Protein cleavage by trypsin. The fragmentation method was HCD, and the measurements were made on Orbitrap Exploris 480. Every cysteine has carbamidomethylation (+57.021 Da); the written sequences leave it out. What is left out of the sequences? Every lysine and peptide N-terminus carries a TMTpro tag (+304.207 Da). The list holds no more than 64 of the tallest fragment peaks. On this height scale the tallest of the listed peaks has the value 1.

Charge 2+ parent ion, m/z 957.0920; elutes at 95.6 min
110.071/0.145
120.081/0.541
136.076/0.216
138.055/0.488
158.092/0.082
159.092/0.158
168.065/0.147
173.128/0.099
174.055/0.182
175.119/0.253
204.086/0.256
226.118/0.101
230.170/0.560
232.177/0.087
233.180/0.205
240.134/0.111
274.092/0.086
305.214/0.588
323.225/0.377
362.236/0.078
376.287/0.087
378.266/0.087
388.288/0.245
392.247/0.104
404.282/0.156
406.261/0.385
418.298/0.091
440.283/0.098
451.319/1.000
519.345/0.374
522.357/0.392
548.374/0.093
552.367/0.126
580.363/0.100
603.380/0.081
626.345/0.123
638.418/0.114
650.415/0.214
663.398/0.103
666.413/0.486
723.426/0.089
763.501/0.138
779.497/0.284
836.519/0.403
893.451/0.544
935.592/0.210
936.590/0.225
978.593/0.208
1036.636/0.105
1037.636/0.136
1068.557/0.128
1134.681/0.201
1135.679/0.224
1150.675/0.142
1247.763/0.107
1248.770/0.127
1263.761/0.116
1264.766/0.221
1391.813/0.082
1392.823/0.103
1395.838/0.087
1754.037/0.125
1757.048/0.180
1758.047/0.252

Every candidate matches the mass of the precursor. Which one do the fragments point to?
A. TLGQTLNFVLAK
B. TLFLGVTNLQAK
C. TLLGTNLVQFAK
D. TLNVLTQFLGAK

B, that is, TLFLGVTNLQAK. Matched b and y ion counts: 5 for A, 17 for B, 5 for C and 5 for D.

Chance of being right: 0.99
Fragment ions: 451.319: y1, 305.214: tag ion, 120.081: imm(F), 666.413: b3, 836.519: b5, 522.357: y2, 406.261: b1, 519.345: b2, 779.497: b4, 936.590: b6 M+1, 1135.679: y8 M+1, 650.415: y3, 935.592: b6, 978.593: y6, 1134.681: y8, 1150.675: b8, 763.501: y4, 1037.636: b7 M+1, 1248.770: y9 M+1, 1263.761: b9, 638.418: a3, 1247.763: y9, 1036.636: b7, 1392.823: b10 M+1, 378.266: a1, 1391.813: b10